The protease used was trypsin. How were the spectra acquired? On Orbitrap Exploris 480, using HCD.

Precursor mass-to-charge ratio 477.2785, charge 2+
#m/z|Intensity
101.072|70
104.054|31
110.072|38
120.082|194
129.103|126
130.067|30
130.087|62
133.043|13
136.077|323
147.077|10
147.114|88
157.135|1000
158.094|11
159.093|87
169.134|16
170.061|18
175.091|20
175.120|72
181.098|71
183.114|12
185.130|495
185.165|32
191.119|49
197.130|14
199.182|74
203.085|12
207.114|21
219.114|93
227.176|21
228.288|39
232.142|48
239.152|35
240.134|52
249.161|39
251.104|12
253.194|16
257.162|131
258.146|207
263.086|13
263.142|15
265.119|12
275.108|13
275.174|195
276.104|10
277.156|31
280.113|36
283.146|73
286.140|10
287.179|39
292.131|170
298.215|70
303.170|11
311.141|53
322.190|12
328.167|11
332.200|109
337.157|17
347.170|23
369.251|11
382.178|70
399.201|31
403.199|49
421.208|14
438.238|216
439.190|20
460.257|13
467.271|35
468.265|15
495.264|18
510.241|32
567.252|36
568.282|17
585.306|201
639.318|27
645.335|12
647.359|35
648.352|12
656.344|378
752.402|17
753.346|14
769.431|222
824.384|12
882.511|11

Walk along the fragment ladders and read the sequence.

Given a precursor m/z of 477.2785 and a charge of 2+, the neutral mass equals 952.542 Da.

We read the y series from the C-terminus, starting from water plus a proton (19.018):
y1 147.114: +128.096 = K
y2 275.174: +128.060 = Q
y3 438.238: +163.064 = Y
y4 585.306: +147.068 = F
y5 656.344: +71.038 = A
y6 769.431: +113.087 = L/I
y7 882.511: +113.080 = L/I
Last y ion to whole peptide (MH+): 71.04 = A

Start at 1.007 (a proton) and follow the b series from the N-terminus:
b2 185.130: +184.123 = perhaps A + L/I (order unknown)
b3 298.215: +113.085 = L/I
b4 369.251: +71.036 = A

Result: ALIAFYQK, 952.538 Da (calculated). Note that the steps do not separate L from I.

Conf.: 0.99
Peak labels: imm(Q) 101.072, imm(F) 120.082, y1-H2O 129.103, y1-NH3 130.087, imm(Y) 136.077, y1 147.114, a2 157.135, b2 185.130, AF-CO internal 191.119, LI-CO internal 199.182, AF internal 219.114, LI internal 227.176, y2-H2O 257.162, y2-NH3 258.146, y2 275.174, FY-CO internal 283.146, YQ internal 292.131, b3 298.215, FY internal 311.141, IAF internal 332.200, b4 369.251, AFY internal 382.178, y3-NH3 421.208, y3 438.238, IAFY internal 495.264, AFYQ internal 510.241, y4-NH3 568.282, y4 585.306, y5-NH3 639.318, y5 656.344, y6-NH3 752.402, y6 769.431, y7 882.511